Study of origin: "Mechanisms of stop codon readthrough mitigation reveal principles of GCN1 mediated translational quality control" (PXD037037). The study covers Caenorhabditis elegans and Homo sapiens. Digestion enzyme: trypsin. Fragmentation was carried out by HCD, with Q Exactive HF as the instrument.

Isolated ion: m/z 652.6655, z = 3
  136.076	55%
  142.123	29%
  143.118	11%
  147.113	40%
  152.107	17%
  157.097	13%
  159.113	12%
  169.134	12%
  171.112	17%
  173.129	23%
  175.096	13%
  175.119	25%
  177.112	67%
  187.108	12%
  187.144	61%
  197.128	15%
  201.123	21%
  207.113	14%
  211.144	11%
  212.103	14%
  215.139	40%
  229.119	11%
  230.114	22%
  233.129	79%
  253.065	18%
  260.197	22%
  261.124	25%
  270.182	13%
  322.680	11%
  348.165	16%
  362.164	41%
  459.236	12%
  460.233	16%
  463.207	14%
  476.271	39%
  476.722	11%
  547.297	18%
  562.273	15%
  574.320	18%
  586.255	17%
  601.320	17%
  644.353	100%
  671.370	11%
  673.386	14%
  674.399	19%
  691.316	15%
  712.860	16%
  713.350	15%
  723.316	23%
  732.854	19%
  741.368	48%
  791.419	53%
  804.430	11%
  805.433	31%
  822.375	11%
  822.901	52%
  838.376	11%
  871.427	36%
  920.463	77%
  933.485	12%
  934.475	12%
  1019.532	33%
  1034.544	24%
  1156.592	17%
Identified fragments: 175.12 (y1), 547.30 (y5), 644.35 (y6), 322.68 (y6^2+), 791.42 (y7), 920.46 (y8), 1019.53 (y9), 1156.59 (y10), 712.86 (y13^2+), 741.37 (y14^2+), 822.90 (y15^2+), 871.43 (y16^2+), 215.14 (b2), 459.24 (y4-NH3), 732.85 (y14-NH3^2+), 197.13 (b2-H2O), 187.14 (a2), 201.12 (internal-VE-CO), 212.10 (internal-PN), 229.12 (internal-VE), 233.13 (internal-PY-CO), 261.12 (internal-PY), 136.08 (imm Y)
Rank 1: LTPYGGPNHVEFPAPFGR
Estimated probability: 0.99
Share of listed intensity explained: 52%; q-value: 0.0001; Protein: Probable ATP-citrate synthase (acly-1, P53585); Position in protein: 238-255; Species: Caenorhabditis elegans; Observed mass: 1954.975 Da; Residues whose order the peaks leave open: L1-T2, G6-N8, A14-G17
Likely also present: VGLTQMVEQAVK (2+, m/z 651.86): 147.11 (y1), 157.10 (b2), 270.18 (b3), 574.32 (y5), 673.39 (y6), 804.43 (y7)